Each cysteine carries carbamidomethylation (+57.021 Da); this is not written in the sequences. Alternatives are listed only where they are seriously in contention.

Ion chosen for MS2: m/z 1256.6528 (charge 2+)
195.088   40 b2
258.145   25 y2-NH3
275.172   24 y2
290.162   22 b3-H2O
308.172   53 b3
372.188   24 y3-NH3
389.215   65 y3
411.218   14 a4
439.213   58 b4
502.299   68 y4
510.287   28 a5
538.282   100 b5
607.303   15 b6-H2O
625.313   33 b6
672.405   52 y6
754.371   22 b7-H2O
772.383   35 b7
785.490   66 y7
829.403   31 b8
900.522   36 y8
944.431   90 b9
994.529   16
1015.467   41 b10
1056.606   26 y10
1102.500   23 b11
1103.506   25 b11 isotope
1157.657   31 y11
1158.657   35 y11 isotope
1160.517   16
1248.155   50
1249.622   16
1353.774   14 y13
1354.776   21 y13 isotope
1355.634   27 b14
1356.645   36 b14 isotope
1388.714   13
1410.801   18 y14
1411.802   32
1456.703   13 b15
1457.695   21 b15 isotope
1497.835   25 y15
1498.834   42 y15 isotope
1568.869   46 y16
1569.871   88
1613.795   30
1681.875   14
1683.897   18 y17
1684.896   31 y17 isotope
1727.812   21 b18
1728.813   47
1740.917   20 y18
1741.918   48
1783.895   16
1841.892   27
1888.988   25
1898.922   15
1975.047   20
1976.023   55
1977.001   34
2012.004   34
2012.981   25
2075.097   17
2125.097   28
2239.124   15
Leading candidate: HGLMVSFGN(deam)ASGPVTGVDLGILNQK [almost certain]
Modified residues: deamidation on N9
Monoisotopic mass: 2511.2792 Da
Intensity explained: 68%
Bond coverage: 19 of 24
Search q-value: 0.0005
From protein: NADPH:quinone reductase (GPY51_22880, A0A6L9JQG5)
Organism: Photorhabdus laumondii
Measured neutral mass: 2511.291 Da

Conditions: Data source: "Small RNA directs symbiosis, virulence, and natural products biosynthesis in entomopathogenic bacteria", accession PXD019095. The sample was obtained from Photorhabdus laumondii. The study examines how the Hfq-dependent small RNA ArcZ controls specialized metabolite production in entomopathogenic bacteria by base-pairing with the mRNA of the repressor HexA. Label-free proteomics of bacterial cell pellets was used alongside transcriptomics to describe the regulon. Digestion of the proteins employed trypsin. Instrument used: Q Exactive.